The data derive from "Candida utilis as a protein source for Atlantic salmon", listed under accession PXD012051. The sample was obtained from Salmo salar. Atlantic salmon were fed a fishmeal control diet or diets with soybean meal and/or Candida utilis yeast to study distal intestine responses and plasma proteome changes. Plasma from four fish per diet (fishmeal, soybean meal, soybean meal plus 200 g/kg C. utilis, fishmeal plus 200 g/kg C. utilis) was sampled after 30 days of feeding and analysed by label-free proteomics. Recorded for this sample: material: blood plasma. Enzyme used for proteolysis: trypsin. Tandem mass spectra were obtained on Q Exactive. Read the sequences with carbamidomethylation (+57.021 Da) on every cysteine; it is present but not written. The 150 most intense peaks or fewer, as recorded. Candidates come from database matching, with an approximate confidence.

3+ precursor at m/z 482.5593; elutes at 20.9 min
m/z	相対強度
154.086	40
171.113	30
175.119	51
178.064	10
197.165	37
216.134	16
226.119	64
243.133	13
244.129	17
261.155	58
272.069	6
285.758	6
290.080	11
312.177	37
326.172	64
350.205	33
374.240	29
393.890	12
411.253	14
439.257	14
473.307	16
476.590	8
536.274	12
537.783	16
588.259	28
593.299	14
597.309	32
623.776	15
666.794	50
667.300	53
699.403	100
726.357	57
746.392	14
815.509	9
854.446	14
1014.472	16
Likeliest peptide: LSACCKEDAVHR, 0.99
Monoisotopic mass: 1444.6551 Da
Intensity explained: 32%
Precursor neutral mass: 1444.656 Da
Peptide ends: one end was not made by the enzyme
Stretches of unproven order: S2-C4, D8-A9
Matched peaks:
175.119  y1
312.177  y2
411.253  y3
597.309  y5
666.794  y11 2+
667.300  y11 2+ iso1
726.357  y6
854.446  y7
1014.472  y8